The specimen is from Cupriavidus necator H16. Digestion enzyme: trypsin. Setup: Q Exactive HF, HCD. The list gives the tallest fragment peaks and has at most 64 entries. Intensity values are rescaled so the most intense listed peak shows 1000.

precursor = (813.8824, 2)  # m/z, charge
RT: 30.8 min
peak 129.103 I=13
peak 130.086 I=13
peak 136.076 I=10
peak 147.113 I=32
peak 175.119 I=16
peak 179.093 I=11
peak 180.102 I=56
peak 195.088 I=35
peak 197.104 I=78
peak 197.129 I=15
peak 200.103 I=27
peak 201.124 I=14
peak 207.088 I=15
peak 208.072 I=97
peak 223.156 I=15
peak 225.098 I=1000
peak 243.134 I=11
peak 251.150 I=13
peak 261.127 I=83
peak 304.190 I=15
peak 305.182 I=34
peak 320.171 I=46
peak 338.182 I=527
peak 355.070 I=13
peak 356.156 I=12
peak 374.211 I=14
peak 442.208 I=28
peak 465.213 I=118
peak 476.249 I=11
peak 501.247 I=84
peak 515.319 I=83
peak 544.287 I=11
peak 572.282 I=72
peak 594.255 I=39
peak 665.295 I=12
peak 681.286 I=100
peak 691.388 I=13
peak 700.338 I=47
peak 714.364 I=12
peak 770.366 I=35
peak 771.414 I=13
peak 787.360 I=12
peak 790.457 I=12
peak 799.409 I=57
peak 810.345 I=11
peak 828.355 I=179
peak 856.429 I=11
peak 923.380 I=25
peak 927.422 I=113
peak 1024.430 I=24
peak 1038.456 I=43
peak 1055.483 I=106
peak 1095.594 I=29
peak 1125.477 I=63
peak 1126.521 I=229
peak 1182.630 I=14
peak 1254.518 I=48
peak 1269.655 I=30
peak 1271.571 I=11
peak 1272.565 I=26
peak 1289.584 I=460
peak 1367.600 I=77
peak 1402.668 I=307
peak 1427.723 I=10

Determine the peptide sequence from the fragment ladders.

A neutral mass of 1625.750 Da follows from the precursor at m/z 813.8824 with charge 2+.

Stepping through the y ions from the C-terminus, beginning from water plus a proton (19.018):
y1 147.113: +128.095 = K
y3 305.182: +158.069 = possibly A + S, or G + T
y4 465.213: +160.031 = C(+57.02)
y5 594.255: +129.042 = E
y6 681.286: +87.031 = S
y7 828.355: +147.069 = F
y8 927.422: +99.067 = V
y9 1055.483: +128.061 = Q
y10 1126.521: +71.038 = A
y11 1289.584: +163.063 = Y
y12 1402.668: +113.084 = L/I
The whole peptide (MH+) lies 224.09 above the last y ion, matching possibly H + S

b ladder, read from the N-terminal end, beginning with a proton (1.007):
b2 225.098: +224.091 = possibly H + S
b3 338.182: +113.084 = L/I
b4 501.247: +163.065 = Y
b5 572.282: +71.035 = A
b6 700.338: +128.056 = Q
b7 799.409: +99.071 = V

The steps fix <gap 224.091>LYAQVFSEC(+57.02)<gap 158.069>K, where a mass stands for residues that they leave open. L is written for L/I.

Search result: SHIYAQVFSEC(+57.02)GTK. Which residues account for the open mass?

The gap of 224.091 is SH, calculated 224.091.
The gap of 158.069 is GT, calculated 158.069.
Whole peptide: calculated 1625.751 Da, measured 1625.750.

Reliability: very strong, 99%
Peak annotations:
  225.098 b2+
  338.182 b3+
  1289.584 y11+
  1402.668 y12+
  1126.521 y10+
  828.355 y7+
  465.213 y4+
  927.422 y8+
  1055.483 y9+
  681.286 y6+
  501.247 b4+
  197.104 a2+
  572.282 b5+
  799.409 b7+
  700.338 b6+
  320.171 b3-H2O+
  1038.456 y9-NH3+
  594.255 y5+
  770.366 y13++
  305.182 y3+
  147.113 y1+
  200.103 int AQ
  1272.565 y11-NH3+
  207.088 b2-H2O+
  223.156 int HI-CO
  129.103 y1-H2O+
  771.414 a7+
  251.150 int HI
  130.086 y1-NH3+
  810.345 y7-H2O+
  544.287 a5+
  1271.571 y11-H2O+
  476.249 int IYAQ
  136.076 Y immonium